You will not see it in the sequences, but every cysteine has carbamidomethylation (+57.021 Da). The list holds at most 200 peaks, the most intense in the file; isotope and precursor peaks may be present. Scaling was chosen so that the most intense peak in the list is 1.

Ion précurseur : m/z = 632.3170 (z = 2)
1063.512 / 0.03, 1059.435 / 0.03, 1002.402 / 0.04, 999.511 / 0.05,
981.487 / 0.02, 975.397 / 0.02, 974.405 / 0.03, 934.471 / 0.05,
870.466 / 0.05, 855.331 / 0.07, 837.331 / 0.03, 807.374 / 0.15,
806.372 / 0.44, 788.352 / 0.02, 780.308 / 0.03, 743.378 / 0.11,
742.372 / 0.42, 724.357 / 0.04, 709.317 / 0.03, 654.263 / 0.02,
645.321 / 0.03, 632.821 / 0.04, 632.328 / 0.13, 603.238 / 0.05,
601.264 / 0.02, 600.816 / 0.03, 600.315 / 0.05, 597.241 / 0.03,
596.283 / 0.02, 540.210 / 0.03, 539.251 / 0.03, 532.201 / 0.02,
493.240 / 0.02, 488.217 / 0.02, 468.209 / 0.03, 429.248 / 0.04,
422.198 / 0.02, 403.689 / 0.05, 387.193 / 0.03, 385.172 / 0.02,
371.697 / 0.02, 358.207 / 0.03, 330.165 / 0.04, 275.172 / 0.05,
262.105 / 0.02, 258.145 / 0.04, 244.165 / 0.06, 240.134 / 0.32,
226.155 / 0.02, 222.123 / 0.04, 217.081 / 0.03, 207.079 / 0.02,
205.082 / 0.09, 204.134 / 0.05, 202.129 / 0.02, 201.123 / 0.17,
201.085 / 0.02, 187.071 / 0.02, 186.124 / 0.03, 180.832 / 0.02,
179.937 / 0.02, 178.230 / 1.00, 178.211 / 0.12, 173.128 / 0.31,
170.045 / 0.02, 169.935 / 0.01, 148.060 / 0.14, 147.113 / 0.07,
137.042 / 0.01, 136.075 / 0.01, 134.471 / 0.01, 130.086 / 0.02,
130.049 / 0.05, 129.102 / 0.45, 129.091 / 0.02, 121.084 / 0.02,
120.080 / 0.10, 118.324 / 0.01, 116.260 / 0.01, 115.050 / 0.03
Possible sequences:
#1 SLEKPSEAM(ox)AGK - 99%
Modifications: oxidation on M9
Calculated mass: 1262.6177 Da
Precursor mass error: +1.4 ppm
Backbone bonds with an ion: 8 of 11
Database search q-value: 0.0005
Stretches of unproven order: S1-L2, S6-E7, A8-M9
Fragment annotation: y1-H2O 129.102, y1-NH3 130.086, y1 147.113, a2 173.128, y2-H2O 186.124, b2 201.123, b2 iso1 202.129, y2 204.134, y3-NH3 258.145, y3 275.172, b3 330.165, y4-CH4SO 358.207, PSEA internal 385.172, y8²⁺ 403.689, y5-CH4SO 429.248, y5 493.240, parent-CH4SO²⁺ 600.315, parent-CH4SO²⁺ iso1 600.816, y7-CH4SO 645.321, y7 709.317, y8-CH4SO 742.372, y8-CH4SO iso1 743.378, y8-H2O 788.352, y8 806.372, y8 iso1 807.374, y9-CH4SO 870.466, y9 934.471, y10-CH4SO 999.511, y10 1063.512

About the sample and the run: Sample source (organism): Arabidopsis thaliana. Sample conditions: strain: Col-0; method: IP-MS, 140 min gradient, Orbitrap. Digestion protease: trypsin. Fragment ions were generated by HCD.